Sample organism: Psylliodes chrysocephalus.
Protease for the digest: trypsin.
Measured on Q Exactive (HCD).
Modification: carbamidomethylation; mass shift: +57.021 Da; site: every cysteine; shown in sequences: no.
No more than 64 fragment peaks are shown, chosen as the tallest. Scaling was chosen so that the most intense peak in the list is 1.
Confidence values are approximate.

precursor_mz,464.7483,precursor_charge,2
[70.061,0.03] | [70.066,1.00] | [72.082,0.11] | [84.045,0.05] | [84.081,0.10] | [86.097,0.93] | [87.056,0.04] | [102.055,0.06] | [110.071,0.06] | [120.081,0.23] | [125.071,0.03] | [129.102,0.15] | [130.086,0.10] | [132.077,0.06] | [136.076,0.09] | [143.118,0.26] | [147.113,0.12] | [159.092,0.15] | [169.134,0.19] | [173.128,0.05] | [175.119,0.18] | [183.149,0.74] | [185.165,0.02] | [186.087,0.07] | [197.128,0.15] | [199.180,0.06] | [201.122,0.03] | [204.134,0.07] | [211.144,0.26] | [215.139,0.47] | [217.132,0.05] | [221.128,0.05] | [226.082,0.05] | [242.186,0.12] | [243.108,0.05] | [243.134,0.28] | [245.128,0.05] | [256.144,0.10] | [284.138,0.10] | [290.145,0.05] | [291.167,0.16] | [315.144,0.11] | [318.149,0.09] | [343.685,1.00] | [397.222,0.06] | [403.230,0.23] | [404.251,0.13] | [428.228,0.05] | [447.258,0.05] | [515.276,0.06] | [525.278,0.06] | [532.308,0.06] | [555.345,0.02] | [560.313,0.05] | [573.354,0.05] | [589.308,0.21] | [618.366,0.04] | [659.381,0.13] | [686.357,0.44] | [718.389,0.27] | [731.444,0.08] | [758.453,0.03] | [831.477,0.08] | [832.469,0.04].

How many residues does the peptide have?
The peptide has 7 residues.

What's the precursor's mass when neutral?
927.482 Da; that is (m/z − 1.00728) times 2.

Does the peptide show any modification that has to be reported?
No, nothing to report.

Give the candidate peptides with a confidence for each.
IEPWLDR
Confidence in the match: 98%

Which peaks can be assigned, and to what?
y1: 175.119
y2: 290.145
y3: 403.230
y4: 589.308
y5: 686.357
y5(2+): 343.685
b2: 243.134
a2: 215.139
int PW-CO: 256.144
int PW: 284.138
int PWL: 397.222
imm. P: 70.066
imm. E-H2O: 84.045
imm. L/I: 86.097
imm. E: 102.055
imm. W: 159.092

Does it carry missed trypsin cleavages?
Zero.

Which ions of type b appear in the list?
b2.